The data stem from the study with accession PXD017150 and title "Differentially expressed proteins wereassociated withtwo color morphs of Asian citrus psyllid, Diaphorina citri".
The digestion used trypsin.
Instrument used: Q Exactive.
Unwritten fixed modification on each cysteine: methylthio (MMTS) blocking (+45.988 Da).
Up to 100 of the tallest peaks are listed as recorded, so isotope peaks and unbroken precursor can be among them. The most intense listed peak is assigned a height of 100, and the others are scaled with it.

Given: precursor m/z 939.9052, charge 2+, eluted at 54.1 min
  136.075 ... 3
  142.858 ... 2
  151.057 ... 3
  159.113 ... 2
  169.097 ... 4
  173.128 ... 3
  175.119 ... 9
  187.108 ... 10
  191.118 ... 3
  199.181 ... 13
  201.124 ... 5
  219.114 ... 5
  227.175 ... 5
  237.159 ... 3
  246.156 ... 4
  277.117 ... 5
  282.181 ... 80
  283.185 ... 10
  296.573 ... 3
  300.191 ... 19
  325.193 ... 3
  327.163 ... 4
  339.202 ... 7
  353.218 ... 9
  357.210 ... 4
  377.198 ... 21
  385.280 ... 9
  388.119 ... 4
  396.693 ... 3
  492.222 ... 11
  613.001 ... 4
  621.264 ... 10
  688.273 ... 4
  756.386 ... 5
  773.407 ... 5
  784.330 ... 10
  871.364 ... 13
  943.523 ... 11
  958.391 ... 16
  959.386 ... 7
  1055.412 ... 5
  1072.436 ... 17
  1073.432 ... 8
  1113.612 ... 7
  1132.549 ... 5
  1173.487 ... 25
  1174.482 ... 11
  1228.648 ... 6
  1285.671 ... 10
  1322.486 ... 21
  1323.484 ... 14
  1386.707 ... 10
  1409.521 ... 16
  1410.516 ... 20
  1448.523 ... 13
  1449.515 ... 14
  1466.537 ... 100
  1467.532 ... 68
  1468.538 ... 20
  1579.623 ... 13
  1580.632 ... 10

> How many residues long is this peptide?
A total of 17 residues.

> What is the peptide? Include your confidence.
* VSLIGSCTNSSYEDMAR (99%)

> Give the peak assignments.
175.119 -> y1, 246.156 -> y2, 377.198 -> y3, 492.222 -> y4, 621.264 -> y5, 784.330 -> y6, 871.364 -> y7, 958.391 -> y8, 1072.436 -> y9, 1173.487 -> y10, 1322.486 -> y11, 1409.521 -> y12, 1466.537 -> y13, 1579.623 -> y14, 187.108 -> b2, 300.191 -> b3, 1055.412 -> y9-NH3, 1448.523 -> y13-H2O, 1449.515 -> y13-NH3, 169.097 -> b2-H2O, 282.181 -> b3-H2O, 159.113 -> a2, 173.128 -> int. SL-CO, 199.181 -> int. LI-CO, 201.124 -> int. SL, 227.175 -> int. LI, 136.075 -> imm(Y), 283.185 -> b3-H2O 13C, 959.386 -> y8 13C, 1073.432 -> y9 13C, 1174.482 -> y10 13C, 1323.484 -> y11 13C, 1410.516 -> y12 13C, 1467.532 -> y13 13C, 1468.538 -> y13 13C2, 1580.632 -> y14 13C

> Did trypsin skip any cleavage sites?
None.

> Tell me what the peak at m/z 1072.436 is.
m/z 1072.436 corresponds to y9, i.e. the last 9 residues (NSSYEDMAR), charge 1+.

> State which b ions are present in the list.
b2 and b3.